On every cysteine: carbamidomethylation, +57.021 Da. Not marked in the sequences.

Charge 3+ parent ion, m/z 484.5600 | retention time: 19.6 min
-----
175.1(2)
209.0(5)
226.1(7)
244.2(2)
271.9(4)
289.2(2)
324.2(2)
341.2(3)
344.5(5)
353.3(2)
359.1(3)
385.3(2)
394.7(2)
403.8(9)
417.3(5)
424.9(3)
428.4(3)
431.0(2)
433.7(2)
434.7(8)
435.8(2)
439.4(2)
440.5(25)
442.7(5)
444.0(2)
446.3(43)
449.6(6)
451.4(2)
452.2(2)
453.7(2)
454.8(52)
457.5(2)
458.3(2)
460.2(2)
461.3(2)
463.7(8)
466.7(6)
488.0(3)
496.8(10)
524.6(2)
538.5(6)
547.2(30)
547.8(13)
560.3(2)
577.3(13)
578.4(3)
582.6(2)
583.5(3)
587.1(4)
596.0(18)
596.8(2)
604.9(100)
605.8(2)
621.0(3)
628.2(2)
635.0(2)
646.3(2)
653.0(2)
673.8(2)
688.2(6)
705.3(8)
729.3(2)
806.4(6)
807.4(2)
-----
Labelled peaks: {"417.3": "y3", "577.3": "y4", "705.3": "y5", "806.4": "y6", "496.8": "y7 2+", "547.2": "y8 2+", "604.9": "y9 2+", "446.3": "y10 3+", "359.1": "b3", "460.2": "b4", "596.0": "y9-H2O 2+", "226.1": "b2-H2O", "341.2": "b3-H2O", "403.8": "y6 2+ or y9 3+", "440.5": "y10-H2O 3+ or y10-NH3 3+", "578.4": "y4 isotope", "807.4": "y6 isotope"}
Hits:
* DKDTWTQCNKR	99%
Modifications: only the fixed ones | Formula: C59H94N20O21S | Monoisotopic mass: 1450.6623 Da | Intensity explained: 59% | Backbone bonds with an ion: 8 of 10 | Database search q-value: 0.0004 | Stretches of unproven order: N9-R11

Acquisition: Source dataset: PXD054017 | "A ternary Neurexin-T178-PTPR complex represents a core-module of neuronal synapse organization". Species listed for the study: Mus musculus and Rattus norvegicus. Sample conditions: material: brain membrane fraction; treatment: affinity purification with anti-NRX1A; method: Orbitrap Elite, CID top10. Enzyme: trypsin. The technique used to fragment the peptides was CID. Fragment masses are of low resolution, good to about 0.5 m/z.